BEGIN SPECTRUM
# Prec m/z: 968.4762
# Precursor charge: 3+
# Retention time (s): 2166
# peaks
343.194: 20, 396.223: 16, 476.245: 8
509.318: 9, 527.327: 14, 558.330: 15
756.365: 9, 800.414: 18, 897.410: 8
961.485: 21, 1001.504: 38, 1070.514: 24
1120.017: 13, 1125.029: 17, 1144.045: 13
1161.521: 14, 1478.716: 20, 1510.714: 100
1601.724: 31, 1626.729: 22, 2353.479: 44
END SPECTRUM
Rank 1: TLQALQYIQENPDEVC[Carbamidomethyl]PAGW[Dioxidation]KPGEK
Estimated confidence: 35%
Observed mass: 2902.407 Da
Peak annotations: b(3) 343.19, b(4)-H2O 396.22, b(5)-H2O 509.32, b(5) 527.33, y(5) 558.33, b(7)-H2O 800.41, y(9) 1001.50, y(19)++ 1125.03, y(10) 1161.52, y(14) 1601.72

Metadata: The sample was sourced from Arabidopsis thaliana. The sample: strain: Col-0; time: 2.5 weeks growth; medium: soil, 16 hour photoperiod. The digesting enzyme was trypsin. The measurements were made on Q Exactive.